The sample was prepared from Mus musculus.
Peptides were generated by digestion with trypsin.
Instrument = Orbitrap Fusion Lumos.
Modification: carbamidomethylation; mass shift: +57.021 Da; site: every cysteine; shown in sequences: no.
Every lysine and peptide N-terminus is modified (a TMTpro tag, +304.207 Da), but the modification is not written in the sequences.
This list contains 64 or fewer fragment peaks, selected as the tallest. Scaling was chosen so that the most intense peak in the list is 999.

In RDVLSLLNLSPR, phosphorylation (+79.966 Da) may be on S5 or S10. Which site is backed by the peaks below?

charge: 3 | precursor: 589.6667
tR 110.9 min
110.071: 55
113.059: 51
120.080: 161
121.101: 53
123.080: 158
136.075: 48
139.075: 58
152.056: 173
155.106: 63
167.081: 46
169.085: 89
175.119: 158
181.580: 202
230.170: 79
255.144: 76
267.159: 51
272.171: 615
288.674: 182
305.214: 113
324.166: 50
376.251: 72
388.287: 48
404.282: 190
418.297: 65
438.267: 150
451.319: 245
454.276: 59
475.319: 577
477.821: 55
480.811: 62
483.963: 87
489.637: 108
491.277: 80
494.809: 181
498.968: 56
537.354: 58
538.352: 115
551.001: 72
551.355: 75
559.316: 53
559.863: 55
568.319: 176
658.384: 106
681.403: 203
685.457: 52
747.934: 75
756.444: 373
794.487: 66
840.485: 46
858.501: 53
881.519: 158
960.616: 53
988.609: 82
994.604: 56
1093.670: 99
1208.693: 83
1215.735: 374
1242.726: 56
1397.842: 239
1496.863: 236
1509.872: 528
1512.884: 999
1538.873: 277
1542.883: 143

S10 is the site: RDVLSLLNLS[Phospho]PR. b5++ at 438.267, b6++ at 494.809 and b8 at 1215.735 can be explained by S10 but not by S5.

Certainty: confident
Annotation: y1 (175.119); y2-NH3 (255.144); y2 (272.171); b2++ (288.674); intact tag (305.214); b5++ (438.267); y4-H3PO4 (454.276); b6++ (494.809); b7++ (551.355); b2-NH3 (559.316); y5-H3PO4 (568.319); b3-NH3 (658.384); y6-H3PO4 (681.403); y7-H3PO4 (794.487); b5-NH3 (858.501); y8-H3PO4 (881.519); a6 (960.616); b6 (988.609); y9-H3PO4 (994.604); y10-H3PO4 (1093.670); y11-H3PO4 (1208.693); b8 (1215.735); b10-H3PO4 (1397.842)